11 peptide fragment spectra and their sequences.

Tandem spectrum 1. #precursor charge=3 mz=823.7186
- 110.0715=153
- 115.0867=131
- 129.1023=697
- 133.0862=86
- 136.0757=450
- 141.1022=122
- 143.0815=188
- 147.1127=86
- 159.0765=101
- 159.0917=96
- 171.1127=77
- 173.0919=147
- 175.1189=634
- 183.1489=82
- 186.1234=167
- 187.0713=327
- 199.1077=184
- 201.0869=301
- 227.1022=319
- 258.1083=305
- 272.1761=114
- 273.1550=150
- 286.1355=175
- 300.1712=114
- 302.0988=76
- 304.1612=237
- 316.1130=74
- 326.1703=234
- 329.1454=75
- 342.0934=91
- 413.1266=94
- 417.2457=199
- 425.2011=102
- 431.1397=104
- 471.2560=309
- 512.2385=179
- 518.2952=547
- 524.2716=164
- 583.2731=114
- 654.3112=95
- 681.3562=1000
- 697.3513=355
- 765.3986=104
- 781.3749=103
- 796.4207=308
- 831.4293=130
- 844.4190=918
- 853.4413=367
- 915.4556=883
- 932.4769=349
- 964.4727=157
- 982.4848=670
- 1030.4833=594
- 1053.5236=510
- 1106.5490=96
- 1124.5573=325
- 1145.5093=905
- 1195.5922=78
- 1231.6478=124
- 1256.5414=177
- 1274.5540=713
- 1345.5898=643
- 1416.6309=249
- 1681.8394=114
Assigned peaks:
m/z 175.12: y1 +R
m/z 304.16: y2 +E
m/z 417.25: y3 +I
m/z 518.30: y4 +T
m/z 681.36: y5 +Y
m/z 844.42: y6 +Y
m/z 915.46: y7 +A
m/z 1030.48: y8 +D
m/z 1145.51: y9 +D
m/z 1274.55: y10 +E
m/z 1345.59: y11 +A
m/z 1416.63: y12 +A
m/z 273.16: b3 +SGK
m/z 471.26: b5 +PT
m/z 697.35: b7 +PE
m/z 796.42: b8 +V
m/z 853.44: b9 +G
m/z 982.48: b10 +E
m/z 1053.52: b11 +A
m/z 1124.56: b12 +A
m/z 1195.59: b13 +A
m/z 1256.54: y10-18
m/z 964.47: b10-18
m/z 1106.55: b12-18
m/z 654.31: b14-17(2+)
m/z 115.09: int. AA-28
m/z 143.08: int. AA
m/z 159.08: int. GE-28
m/z 171.11: int. PT-28
m/z 173.09: int. EA-28
m/z 186.12: int. GK
m/z 187.07: int. GE
m/z 199.11: int. PT
m/z 201.09: int. EA
m/z 227.10: int. PE
m/z 258.11: int. GEA
m/z 302.10: int. DDA
m/z 316.11: int. AED
m/z 326.17: int. PEV
m/z 329.15: int. GEAA
m/z 425.20: int. PTPE
m/z 431.14: int. AEDD
m/z 512.24: int. PEVGE
m/z 524.27: int. PTPEV
m/z 583.27: int. PEVGEA
m/z 136.08: imm Y
Call: SGKPTPEVGEAAAEDDAYYTIER - 0.99

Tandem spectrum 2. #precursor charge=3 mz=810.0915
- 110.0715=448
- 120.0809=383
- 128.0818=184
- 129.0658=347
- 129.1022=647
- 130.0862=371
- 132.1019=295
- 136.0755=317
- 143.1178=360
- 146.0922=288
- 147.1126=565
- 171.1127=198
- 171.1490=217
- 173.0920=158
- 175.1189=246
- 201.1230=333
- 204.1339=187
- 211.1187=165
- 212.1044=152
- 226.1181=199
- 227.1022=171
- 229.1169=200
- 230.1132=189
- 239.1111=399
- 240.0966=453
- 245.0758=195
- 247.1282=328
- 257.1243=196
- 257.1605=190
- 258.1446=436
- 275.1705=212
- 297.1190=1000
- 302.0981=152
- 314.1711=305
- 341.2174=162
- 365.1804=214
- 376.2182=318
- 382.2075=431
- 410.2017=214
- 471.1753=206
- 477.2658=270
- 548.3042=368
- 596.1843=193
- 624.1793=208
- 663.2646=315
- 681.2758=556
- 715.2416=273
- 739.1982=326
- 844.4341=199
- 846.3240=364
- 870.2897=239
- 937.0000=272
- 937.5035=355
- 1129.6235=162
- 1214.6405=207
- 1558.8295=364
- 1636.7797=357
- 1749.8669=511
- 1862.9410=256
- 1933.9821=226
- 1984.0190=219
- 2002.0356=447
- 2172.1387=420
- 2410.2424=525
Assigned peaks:
m/z 147.11: y1 +K
m/z 275.17: y2 +Q
m/z 376.22: y3 +T
m/z 477.27: y4 +T
m/z 548.30: y5 +A
m/z 1129.62: y11
m/z 1558.83: y14 +SWR
m/z 937.00: y17(2+) +SNL
m/z 2002.04: y18 +E
m/z 2172.14: y20 +GL
m/z 257.12: b2 +QQ
m/z 129.10: y1-18
m/z 130.09: y1-17
m/z 257.16: y2-18
m/z 258.14: y2-17
m/z 1984.02: y18-18
m/z 239.11: b2-18
m/z 240.10: b2-17
m/z 297.12: b3-17
m/z 410.20: b4-17
m/z 1636.78: b15-18
m/z 1749.87: b16-18
m/z 1862.94: b17-18
m/z 1933.98: b18-18
m/z 143.12: int. GL-28
m/z 171.11: int. GL
m/z 173.09: int. AT
m/z 201.12: int. LS
m/z 212.10: int. TQ-18
m/z 230.11: int. TQ
m/z 341.22: int. NLI
m/z 937.50: y17(2+) iso1
Call: QQGLESNLSWRPSGNLIATTQK - 0.90

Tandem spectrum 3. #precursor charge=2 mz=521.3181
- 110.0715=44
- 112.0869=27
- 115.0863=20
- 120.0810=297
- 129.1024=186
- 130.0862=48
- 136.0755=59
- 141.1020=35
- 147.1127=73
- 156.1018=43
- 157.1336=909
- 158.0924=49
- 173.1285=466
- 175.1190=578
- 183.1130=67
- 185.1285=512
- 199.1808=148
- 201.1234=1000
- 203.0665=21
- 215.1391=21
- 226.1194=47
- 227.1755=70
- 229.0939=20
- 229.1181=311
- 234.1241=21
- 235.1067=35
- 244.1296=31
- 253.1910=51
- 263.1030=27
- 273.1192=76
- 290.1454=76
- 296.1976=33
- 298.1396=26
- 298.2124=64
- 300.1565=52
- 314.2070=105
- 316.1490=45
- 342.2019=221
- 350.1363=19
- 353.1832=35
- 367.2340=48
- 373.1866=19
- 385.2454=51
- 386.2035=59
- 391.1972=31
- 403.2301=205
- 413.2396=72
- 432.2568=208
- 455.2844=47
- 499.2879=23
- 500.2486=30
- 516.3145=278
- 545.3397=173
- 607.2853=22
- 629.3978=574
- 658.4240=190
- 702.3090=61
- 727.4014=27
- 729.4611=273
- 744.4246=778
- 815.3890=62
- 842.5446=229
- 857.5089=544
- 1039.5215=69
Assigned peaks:
m/z 175.12: y1 +R
m/z 290.15: y2 +D
m/z 403.23: y3 +I
m/z 516.31: y4 +L
m/z 629.40: y5 +L
m/z 744.42: y6 +D
m/z 857.51: y7 +I
m/z 185.13: b2 +AL
m/z 298.21: b3 +I
m/z 413.24: b4 +D
m/z 158.09: y1-17
m/z 273.12: y2-17
m/z 386.20: y3-17
m/z 499.29: y4-17
m/z 727.40: y6-17
m/z 157.13: a2
m/z 385.25: a4
m/z 199.18: int. LI-28
m/z 201.12: int. ID-28
m/z 227.18: int. LI
m/z 229.12: int. ID
m/z 342.20: int. LID
m/z 455.28: int. LIDL
m/z 112.09: imm R-17
Call: ALIDLLIDR - 0.99

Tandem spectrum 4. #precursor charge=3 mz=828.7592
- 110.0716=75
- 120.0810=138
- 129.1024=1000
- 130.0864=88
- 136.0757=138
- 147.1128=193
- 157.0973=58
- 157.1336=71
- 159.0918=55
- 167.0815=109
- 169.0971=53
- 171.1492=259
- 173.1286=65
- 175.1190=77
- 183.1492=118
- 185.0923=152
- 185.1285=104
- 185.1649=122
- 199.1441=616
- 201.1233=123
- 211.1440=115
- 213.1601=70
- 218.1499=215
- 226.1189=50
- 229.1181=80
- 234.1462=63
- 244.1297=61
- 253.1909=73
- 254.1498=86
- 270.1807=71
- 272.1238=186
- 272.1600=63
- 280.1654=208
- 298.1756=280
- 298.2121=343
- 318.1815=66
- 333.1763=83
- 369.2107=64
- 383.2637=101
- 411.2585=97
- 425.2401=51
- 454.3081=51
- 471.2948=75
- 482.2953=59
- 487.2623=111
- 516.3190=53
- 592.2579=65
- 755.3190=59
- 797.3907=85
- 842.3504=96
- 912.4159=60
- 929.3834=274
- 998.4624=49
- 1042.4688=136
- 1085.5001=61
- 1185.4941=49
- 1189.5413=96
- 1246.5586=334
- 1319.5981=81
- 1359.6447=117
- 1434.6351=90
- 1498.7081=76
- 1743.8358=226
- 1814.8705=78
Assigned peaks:
m/z 147.11: y1 +K
m/z 218.15: y2 +A
m/z 333.18: y3 +D
m/z 1085.50: y9
m/z 1319.60: y11 +AY
m/z 1434.64: y12 +D
m/z 1743.84: y15 +PIV
m/z 1814.87: y16 +A
m/z 129.10: y1-18
m/z 130.09: y1-17
m/z 201.12: y2-17
m/z 110.07: imm H
m/z 136.08: imm Y
Call: MKPSLIAPIVDAYC(+57.02)NHDIIDAK - 0.90

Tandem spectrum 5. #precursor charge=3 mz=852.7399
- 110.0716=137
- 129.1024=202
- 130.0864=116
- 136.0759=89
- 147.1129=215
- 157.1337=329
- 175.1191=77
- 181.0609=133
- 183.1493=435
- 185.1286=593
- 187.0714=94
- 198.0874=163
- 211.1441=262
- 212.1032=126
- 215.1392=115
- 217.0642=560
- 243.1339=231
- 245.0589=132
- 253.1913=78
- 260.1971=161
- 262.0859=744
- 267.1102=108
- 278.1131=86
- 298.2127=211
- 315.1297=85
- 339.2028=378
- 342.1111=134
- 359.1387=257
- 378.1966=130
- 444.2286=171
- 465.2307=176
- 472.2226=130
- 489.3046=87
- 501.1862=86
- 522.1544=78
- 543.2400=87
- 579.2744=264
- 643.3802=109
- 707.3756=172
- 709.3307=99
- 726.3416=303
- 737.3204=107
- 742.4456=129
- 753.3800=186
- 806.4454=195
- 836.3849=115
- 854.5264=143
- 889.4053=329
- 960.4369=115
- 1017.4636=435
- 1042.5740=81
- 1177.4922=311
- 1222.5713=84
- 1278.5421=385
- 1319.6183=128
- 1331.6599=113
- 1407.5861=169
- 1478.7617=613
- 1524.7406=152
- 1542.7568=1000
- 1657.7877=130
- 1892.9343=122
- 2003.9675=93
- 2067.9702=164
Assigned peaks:
m/z 147.11: y1 +K
m/z 260.20: y2 +L
m/z 489.30: y4 +TQ
m/z 707.38: y6 +AM(+15.99)
m/z 806.45: y7 +V
m/z 1042.57: y9 +HV
m/z 1331.66: y12 +SSD
m/z 1542.76: y14 +PN
m/z 1657.79: y15 +D
m/z 262.09: b2 +M(+15.99)N
m/z 359.14: b3 +P
m/z 472.22: b4 +L
m/z 129.10: y1-18
m/z 130.09: y1-17
m/z 643.38: y6-64
m/z 742.45: y7-64
m/z 1478.76: y14-64
m/z 1524.74: y14-18
m/z 1892.93: y18-64
m/z 2067.97: y19-17
m/z 198.09: b2-64
m/z 245.06: b2-17
m/z 342.11: b3-17
m/z 444.23: a4
m/z 315.13: int. QGE
m/z 339.20: int. PLQ
m/z 110.07: imm H
Call: M(+15.99)NPLQGELDPNSSDHVVAM(+15.99)TQLK - 0.99

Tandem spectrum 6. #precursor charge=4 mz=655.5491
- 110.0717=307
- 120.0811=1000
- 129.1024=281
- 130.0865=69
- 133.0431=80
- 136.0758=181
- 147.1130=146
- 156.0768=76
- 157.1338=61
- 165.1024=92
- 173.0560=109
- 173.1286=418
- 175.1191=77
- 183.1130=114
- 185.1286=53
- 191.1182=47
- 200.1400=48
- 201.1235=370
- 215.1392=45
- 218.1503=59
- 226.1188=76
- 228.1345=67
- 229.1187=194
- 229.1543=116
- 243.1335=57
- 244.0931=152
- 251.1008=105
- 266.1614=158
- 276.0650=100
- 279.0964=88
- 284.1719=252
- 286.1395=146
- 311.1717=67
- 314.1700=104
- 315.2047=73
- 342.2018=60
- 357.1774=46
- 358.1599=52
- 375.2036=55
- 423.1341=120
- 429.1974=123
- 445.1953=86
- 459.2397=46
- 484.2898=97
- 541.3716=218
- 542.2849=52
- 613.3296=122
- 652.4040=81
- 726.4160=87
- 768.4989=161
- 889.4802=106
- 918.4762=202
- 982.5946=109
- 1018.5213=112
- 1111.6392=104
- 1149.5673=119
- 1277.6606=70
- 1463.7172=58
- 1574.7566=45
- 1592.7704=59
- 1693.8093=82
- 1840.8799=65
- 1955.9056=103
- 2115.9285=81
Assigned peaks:
m/z 147.11: y1 +K
m/z 284.17: y2 +H
m/z 484.29: y4 +SI
m/z 613.33: y5 +E
m/z 726.42: y6 +L
m/z 889.48: y7 +Y
m/z 1018.52: y8 +E
m/z 1149.57: y9 +M
m/z 1277.66: y10 +K
m/z 1463.72: y12 +AD
m/z 1592.77: y13 +E
m/z 1693.81: y14 +T
m/z 1840.88: y15 +F
m/z 1955.91: y16 +D
m/z 2115.93: y17 +C(+57.02)
m/z 229.12: b2 +LD
m/z 286.14: b3 +G
m/z 357.18: b4 +A
m/z 129.10: y1-18
m/z 130.09: y1-17
m/z 266.16: y2-18
m/z 1574.76: y13-18
m/z 201.12: a2
m/z 173.06: int. DG
m/z 215.14: int. LE-28
m/z 243.13: int. LE
m/z 244.09: int. DGA
m/z 276.07: int. C(+57.02)D
m/z 423.13: int. FC(+57.02)D
m/z 110.07: imm H
m/z 120.08: imm F
m/z 133.04: imm C(cam)
m/z 136.08: imm Y
Call: LDGAFC(+57.02)DFTEADKMEYLESIHK - 0.99

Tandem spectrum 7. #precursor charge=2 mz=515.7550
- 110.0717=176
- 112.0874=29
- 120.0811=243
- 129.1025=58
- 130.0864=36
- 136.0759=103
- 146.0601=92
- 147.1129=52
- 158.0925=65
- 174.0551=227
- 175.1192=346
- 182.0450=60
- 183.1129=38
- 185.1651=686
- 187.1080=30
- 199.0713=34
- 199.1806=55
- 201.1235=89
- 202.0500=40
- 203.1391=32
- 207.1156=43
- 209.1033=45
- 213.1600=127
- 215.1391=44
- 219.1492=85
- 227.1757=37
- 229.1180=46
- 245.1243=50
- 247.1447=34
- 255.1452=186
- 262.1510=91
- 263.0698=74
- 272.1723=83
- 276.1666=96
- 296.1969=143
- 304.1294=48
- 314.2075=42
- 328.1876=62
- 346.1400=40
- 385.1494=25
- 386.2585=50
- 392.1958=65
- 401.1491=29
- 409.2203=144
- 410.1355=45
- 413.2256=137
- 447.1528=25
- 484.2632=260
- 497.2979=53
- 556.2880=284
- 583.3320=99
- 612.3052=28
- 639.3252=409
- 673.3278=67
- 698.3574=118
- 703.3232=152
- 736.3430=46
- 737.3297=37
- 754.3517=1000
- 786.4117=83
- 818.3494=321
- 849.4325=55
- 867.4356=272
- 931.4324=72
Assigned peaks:
m/z 175.12: y1 +R
m/z 262.15: y2 +S
m/z 409.22: y3 +F
m/z 556.29: y4 +F
m/z 703.32: y5 +M(+15.99)
m/z 818.35: y6 +D
m/z 931.43: y7 +L
m/z 213.16: b2 +VL
m/z 328.19: b3 +D
m/z 158.09: y1-17
m/z 245.12: y2-17
m/z 392.20: y3-17
m/z 639.33: y5-64
m/z 754.35: y6-64
m/z 867.44: y7-64
m/z 185.17: a2
m/z 410.14: int. DM(+15.99)F
m/z 112.09: imm R-17
m/z 120.08: imm F
Call: VLDM(+15.99)FFSR - 0.99

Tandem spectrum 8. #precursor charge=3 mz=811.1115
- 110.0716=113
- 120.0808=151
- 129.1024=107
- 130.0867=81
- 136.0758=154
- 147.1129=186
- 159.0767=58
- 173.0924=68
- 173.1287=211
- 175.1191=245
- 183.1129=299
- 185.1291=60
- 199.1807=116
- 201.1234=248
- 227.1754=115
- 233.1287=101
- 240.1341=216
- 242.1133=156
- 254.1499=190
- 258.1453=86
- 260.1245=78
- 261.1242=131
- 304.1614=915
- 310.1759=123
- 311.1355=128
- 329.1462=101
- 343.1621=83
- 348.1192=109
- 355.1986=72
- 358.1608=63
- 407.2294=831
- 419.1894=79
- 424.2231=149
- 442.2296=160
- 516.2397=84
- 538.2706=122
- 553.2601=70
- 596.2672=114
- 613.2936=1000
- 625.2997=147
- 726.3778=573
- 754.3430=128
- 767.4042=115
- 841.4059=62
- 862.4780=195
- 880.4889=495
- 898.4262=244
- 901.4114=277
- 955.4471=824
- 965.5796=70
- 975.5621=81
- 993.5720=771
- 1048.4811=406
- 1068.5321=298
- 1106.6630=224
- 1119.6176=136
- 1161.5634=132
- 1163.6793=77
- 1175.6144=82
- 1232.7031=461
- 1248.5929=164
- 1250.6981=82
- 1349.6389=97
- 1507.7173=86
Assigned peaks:
m/z 175.12: y1 +R
m/z 304.16: y2 +E
m/z 419.19: y3 +D
m/z 516.24: y4 +P
m/z 613.29: y5 +P
m/z 726.38: y6 +L
m/z 841.41: y7 +D
m/z 898.43: y8 +G
m/z 955.45: y9 +G
m/z 1068.53: y10 +L
m/z 227.18: b2 +LL
m/z 767.40: b7
m/z 880.49: b8 +L
m/z 993.57: b9 +L
m/z 1106.66: b10 +L
m/z 1163.68: b11 +G
m/z 596.27: y5-17
m/z 862.48: b8-18
m/z 975.56: b9-18
m/z 1232.70: b12-18
m/z 199.18: a2
m/z 965.58: a9
m/z 173.13: int. SL-28
m/z 183.11: int. SL-18
m/z 201.12: int. SL
m/z 240.13: int. LGS-18
m/z 258.15: int. LGS
m/z 343.16: int. LGGD
m/z 110.07: imm H
Call: LLTHQSSLLLGSLLGGDLPPDER - 0.99

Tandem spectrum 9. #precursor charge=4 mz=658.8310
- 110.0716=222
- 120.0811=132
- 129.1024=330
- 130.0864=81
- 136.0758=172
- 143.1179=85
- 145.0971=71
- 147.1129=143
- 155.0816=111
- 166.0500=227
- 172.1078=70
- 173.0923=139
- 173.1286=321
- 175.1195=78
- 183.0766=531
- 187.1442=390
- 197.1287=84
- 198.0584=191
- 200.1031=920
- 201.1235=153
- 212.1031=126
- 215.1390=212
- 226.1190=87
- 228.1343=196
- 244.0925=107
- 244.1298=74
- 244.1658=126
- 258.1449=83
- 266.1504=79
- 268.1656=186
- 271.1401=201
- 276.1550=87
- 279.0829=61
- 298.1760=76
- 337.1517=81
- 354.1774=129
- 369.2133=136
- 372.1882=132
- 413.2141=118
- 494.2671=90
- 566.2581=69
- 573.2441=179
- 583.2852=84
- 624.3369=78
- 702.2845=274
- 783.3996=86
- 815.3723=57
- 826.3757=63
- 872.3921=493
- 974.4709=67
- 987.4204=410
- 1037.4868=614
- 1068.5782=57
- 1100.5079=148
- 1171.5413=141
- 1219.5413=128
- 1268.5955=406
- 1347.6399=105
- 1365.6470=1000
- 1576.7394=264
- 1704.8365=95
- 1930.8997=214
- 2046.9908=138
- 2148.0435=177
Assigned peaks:
m/z 147.11: y1 +K
m/z 276.16: y2 +E
m/z 413.21: y3 +H
m/z 573.24: y4 +C(+57.02)
m/z 702.28: y5 +E
m/z 815.37: y6 +I
m/z 872.39: y7 +G
m/z 987.42: y8 +D
m/z 1100.51: y9 +L
m/z 1171.54: y10 +A
m/z 1268.60: y11 +P
m/z 1365.65: y12 +P
m/z 1576.74: y14 +PN
m/z 1704.84: y15 +K
m/z 974.47: y17(2+) +QD
m/z 2046.99: y18 +V
m/z 2148.04: y19 +T
m/z 200.10: b2 +AQ
m/z 271.14: b3 +A
m/z 372.19: b4 +T
m/z 129.10: y1-18
m/z 130.09: y1-17
m/z 258.14: y2-18
m/z 1347.64: y12-18
m/z 1930.90: y17-17
m/z 183.08: b2-17
m/z 354.18: b4-18
m/z 172.11: a2
m/z 145.10: int. AT-28
m/z 155.08: int. AT-18
m/z 173.09: int. AT
m/z 173.13: int. TV-28
m/z 187.14: int. TL-28
m/z 197.13: int. TL-18
m/z 201.12: int. TV
m/z 212.10: int. PN
m/z 215.14: int. TL
m/z 228.13: int. VQ
m/z 244.09: int. QD
m/z 244.13: int. DK
m/z 266.15: int. PPA
m/z 110.07: imm H
Call: AQATLTVQDKPNPPALDGIEC(+57.02)HEK - 0.99

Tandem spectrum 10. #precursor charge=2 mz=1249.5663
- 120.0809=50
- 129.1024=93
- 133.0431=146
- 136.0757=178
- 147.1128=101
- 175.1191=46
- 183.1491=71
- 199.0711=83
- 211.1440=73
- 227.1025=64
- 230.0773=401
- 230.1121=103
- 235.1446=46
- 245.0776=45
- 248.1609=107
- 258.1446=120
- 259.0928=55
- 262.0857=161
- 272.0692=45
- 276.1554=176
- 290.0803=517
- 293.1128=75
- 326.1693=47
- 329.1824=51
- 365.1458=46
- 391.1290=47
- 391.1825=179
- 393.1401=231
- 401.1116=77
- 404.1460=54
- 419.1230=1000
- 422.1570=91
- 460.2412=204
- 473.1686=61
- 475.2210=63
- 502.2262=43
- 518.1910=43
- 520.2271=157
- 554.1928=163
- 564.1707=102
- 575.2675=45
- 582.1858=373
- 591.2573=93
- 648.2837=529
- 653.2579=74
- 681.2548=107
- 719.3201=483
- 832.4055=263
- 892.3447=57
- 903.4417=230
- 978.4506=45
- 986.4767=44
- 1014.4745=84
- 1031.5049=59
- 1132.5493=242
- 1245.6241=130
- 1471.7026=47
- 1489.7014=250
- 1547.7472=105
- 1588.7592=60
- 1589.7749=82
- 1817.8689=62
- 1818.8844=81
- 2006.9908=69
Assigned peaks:
m/z 147.11: y1 +K
m/z 276.16: y2 +E
m/z 391.18: y3 +D
m/z 520.23: y4 +E
m/z 591.26: y5 +A
m/z 648.28: y6 +G
m/z 719.32: y7 +A
m/z 832.41: y8 +L
m/z 903.44: y9 +A
m/z 1031.50: y10 +Q
m/z 1132.55: y11 +T
m/z 1245.62: y12 +L
m/z 1489.70: y14 +DE
m/z 1588.76: y15 +V
m/z 1817.87: y17 +TQ
m/z 290.08: b2 +C(+57.02)E
m/z 419.12: b3 +E
m/z 582.19: b4 +Y
m/z 681.25: b5 +V
m/z 129.10: y1-18
m/z 258.14: y2-18
m/z 1014.47: y10-17
m/z 1471.70: y14-18
m/z 272.07: b2-18
m/z 401.11: b3-18
m/z 564.17: b4-18
m/z 892.34: b7-18
m/z 133.04: a1
m/z 262.09: a2
m/z 391.13: a3
m/z 554.19: a4
m/z 653.26: a5
m/z 230.11: int. TQ
m/z 245.08: int. DE
m/z 259.09: int. EE
m/z 293.11: int. EY
m/z 329.18: int. VTQ
m/z 404.15: int. EEY-18
m/z 422.16: int. EEY
m/z 136.08: imm Y
m/z 1589.77: y15 iso1
m/z 1818.88: y17 iso1
Call: C(+57.02)EEYVTQVDELTQALAGAEDEK - 0.99

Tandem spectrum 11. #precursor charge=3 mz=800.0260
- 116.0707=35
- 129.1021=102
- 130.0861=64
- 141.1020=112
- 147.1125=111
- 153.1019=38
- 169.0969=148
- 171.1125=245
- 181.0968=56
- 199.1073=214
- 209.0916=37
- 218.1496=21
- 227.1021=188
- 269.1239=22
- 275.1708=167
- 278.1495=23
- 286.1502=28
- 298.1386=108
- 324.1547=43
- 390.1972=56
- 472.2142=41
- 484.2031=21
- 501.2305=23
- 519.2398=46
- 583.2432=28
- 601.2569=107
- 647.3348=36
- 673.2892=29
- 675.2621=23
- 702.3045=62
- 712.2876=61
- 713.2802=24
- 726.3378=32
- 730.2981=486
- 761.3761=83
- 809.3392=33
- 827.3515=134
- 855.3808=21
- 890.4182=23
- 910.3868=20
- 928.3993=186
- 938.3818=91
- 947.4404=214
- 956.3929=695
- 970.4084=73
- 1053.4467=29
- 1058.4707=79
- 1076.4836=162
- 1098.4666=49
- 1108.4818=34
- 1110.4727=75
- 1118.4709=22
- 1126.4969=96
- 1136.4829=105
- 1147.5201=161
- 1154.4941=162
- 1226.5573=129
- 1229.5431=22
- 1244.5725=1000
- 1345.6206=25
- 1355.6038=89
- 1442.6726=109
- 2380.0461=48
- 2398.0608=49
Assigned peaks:
m/z 147.11: y1 +K
m/z 218.15: y2 +A
m/z 275.17: y3 +G
m/z 390.20: y4 +D
m/z 519.24: y5 +E
m/z 647.33: y6 +K
m/z 761.38: y7 +N
m/z 890.42: y8 +E
m/z 947.44: y9 +G
m/z 1076.48: y10 +E
m/z 1147.52: y11 +A
m/z 1244.57: y12 +P
m/z 1345.62: y13 +T
m/z 1442.67: y14 +P
m/z 286.15: b2 +ER
m/z 472.21: b4 +GE
m/z 601.26: b5 +E
m/z 730.30: b6 +E
m/z 827.35: b7 +P
m/z 956.39: b8 +E
m/z 1053.45: b9 +P
m/z 1154.49: b10 +T
m/z 129.10: y1-18
m/z 130.09: y1-17
m/z 501.23: y5-18
m/z 1058.47: y10-18
m/z 1226.56: y12-18
m/z 269.12: b2-17
m/z 583.24: b5-18
m/z 712.29: b6-18
m/z 809.34: b7-18
m/z 938.38: b8-18
m/z 1136.48: b10-18
m/z 702.30: a6
m/z 928.40: a8
m/z 1126.50: a10
m/z 2398.06: precursor
m/z 141.10: int. PA-28
m/z 169.10: int. PA
m/z 171.11: int. PT-28
m/z 181.10: int. PT-18
m/z 199.11: int. PT
m/z 209.09: int. EP-18
m/z 227.10: int. EP
m/z 298.14: int. PAE
m/z 324.15: int. PEP
m/z 484.20: int. PAEGE
Call: ERGEEEPEPTPAEGENKEDGAK - 0.99

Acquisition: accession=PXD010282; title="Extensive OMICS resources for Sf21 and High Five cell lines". The study covers Spodoptera frugiperda and Trichoplusia ni. The peptides result from digestion with trypsin. Fragment m/z values are singly charged equivalents where a charge could be assigned, and as recorded otherwise.